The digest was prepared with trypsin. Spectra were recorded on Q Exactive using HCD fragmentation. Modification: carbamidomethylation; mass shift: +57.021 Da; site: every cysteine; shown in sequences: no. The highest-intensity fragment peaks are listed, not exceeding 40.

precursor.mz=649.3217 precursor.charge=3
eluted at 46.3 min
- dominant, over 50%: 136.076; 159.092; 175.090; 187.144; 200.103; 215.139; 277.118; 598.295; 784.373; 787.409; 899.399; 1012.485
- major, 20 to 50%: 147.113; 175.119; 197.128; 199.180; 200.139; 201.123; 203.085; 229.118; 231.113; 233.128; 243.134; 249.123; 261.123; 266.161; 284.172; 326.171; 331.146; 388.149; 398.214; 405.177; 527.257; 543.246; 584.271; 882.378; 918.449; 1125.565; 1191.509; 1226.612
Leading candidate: MAQFELTLLDWAENHK, firm, 99%
Modifications: none; Precursor error: +1.5 ppm; Bonds covered: 12 of 15; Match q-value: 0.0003
Ions assigned: a2 (175.09), y7 (899.40), imm(W) (159.09), internal LT (215.14), y6 (784.37), internal FE (277.12), y5 (598.30), y8 (1012.49), internal AQ (200.10), internal LT-CO (187.14), b2 (203.09), y10 (1226.61), internal FE-CO (249.12), y3 (398.21), internal LD (229.12), internal LD-CO (201.12), b3 (331.15), y2 (284.17), internal LT-H2O (197.13), y2-H2O (266.16), y1 (147.11), y9 (1125.57), y7-NH3 (882.38), internal QFE (405.18), internal EL (243.13), y4 (527.26)